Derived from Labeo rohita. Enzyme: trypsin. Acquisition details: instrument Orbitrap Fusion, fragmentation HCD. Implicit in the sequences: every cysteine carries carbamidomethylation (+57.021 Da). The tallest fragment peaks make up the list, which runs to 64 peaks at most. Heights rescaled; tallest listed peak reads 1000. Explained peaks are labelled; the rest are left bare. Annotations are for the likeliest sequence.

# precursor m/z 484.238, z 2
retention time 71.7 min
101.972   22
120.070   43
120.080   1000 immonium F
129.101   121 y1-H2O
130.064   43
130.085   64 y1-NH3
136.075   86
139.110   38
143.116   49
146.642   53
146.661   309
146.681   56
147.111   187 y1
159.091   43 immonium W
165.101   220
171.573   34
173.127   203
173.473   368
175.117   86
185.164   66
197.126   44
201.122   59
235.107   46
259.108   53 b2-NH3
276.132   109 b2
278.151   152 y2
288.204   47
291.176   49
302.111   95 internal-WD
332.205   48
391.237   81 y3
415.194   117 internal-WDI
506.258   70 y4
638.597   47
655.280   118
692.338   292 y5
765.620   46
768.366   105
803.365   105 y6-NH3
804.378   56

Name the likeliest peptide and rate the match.
FQWDIMK - secure